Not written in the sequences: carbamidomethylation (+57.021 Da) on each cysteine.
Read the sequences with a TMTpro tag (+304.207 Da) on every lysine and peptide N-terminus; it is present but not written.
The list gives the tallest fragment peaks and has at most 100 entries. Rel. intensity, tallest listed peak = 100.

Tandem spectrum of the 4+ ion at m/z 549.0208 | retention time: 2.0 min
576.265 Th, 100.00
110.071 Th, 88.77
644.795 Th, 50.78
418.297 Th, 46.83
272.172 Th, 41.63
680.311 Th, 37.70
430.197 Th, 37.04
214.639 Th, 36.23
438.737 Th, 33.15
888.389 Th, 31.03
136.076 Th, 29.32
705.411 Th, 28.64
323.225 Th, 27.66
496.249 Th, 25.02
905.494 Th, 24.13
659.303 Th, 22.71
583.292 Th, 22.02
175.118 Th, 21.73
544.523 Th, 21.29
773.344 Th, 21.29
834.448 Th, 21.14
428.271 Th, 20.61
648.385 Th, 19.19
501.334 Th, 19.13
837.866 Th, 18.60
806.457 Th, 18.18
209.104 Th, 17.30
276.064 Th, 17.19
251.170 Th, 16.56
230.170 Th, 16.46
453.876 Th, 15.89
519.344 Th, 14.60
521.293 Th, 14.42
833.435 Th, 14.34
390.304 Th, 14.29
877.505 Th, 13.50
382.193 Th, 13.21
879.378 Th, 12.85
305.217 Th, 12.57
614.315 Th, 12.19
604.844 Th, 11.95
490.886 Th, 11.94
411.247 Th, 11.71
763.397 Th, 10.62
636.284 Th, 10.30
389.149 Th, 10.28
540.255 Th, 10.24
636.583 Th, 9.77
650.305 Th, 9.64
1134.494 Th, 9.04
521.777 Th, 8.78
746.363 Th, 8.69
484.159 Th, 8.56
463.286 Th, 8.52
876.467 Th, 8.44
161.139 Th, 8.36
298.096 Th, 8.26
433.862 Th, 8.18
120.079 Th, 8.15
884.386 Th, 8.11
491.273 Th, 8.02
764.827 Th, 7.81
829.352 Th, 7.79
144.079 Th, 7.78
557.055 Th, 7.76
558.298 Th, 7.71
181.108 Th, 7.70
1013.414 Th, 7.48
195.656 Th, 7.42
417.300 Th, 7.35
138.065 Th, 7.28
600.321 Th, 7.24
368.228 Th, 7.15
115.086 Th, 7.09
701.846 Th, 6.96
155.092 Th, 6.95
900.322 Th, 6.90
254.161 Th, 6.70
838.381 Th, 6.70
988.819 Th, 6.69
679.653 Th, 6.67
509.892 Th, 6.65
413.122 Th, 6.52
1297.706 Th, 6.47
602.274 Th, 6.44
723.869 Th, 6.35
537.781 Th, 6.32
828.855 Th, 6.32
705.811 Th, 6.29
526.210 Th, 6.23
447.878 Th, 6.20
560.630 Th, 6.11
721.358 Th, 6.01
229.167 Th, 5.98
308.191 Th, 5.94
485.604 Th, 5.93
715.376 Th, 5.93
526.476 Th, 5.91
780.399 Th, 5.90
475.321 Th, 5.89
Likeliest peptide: ITEGEAHCDIYGDRPR
Confidence: 0.99
Close rivals: none
Mods: only the fixed ones; Chemical formula: C86[13C]7H146N26[15N]2O31S; Bonds covered: 14 of 15; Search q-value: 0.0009; Protein match: GATOR1 complex protein DEPDC5 (DEPDC5, O75140); Residues: 959-974; Organism: Homo sapiens; Order not shown by the fragments: G12-D13
Assignments:
mz,ion
110.07,H immonium
136.08,Y immonium
175.12,y1
181.11,int. AH-CO
209.10,int. AH
214.64,y3²⁺
254.16,y2-H2O
272.17,y2
276.06,int. CD
298.10,int. HC
382.19,y6²⁺
389.15,int. CDI
390.30,a1
411.25,y3-NH3
413.12,int. HCD
418.30,b1
428.27,y3
430.20,y10³⁺
438.74,y7²⁺
453.88,y11³⁺
484.16,int. AHCD
496.25,y8²⁺
501.33,b2-H2O
519.34,b2
521.78,b7²⁺
526.21,int. HCDI
544.52,precursor-H2O⁴⁺
576.27,y9²⁺
583.29,y5-NH3
600.32,y5
636.28,y10-NH3²⁺
644.80,y10²⁺
648.39,b3
650.31,b9-H2O²⁺
659.30,b9²⁺
680.31,y11²⁺
705.41,b4
746.36,y6-NH3
764.83,y13-NH3²⁺
773.34,y13²⁺
806.46,a5
828.86,y14-H2O²⁺
829.35,y14-NH3²⁺
834.45,b5
837.87,y14²⁺
876.47,y7
879.38,y15-H2O²⁺
888.39,y15²⁺
905.49,b6
1134.49,y9-NH3

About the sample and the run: Species of origin: Homo sapiens. Digestion enzyme: trypsin. Run on Orbitrap Astral, fragmented with HCD.